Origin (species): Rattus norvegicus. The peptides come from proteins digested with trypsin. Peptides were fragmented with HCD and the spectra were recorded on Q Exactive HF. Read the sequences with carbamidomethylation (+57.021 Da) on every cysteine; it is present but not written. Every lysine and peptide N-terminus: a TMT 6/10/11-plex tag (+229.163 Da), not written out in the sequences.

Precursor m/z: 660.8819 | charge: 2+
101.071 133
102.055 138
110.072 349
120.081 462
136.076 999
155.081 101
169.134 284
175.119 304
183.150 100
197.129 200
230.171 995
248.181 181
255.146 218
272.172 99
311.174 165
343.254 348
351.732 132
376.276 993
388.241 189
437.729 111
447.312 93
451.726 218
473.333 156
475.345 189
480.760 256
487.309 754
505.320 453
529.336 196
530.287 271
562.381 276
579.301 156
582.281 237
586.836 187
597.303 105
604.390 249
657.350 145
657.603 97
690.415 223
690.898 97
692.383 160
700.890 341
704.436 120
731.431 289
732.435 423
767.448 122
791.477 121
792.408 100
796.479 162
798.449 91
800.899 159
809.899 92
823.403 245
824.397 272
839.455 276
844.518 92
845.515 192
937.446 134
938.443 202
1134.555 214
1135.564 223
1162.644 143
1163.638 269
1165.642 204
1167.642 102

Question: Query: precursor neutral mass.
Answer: 1319.749 Da. Working: subtract the proton mass 1.00728 from the m/z, then multiply by 2.

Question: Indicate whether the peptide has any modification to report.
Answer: No modification to report.

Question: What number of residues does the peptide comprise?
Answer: 9 residues.

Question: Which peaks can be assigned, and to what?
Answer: 102.055 imm. E, 120.081 imm. F, 136.076 imm. Y, 175.119 y_1, 230.171 intact tag, 255.146 y_2-NH3, 272.172 y_2, 579.301 b_3, 692.383 b_4, 839.455 b_5

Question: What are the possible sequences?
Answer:
* YGELFPLPR: confident, 98%
Probable co-eluting peptide: SAVPFLPVNPEYSATR, 3+, precursor 659.70. Ions: 388.241 b_2, 487.309 b_3, 597.303 y_5, 731.431 b_5, 844.518 b_6, 937.446 y_8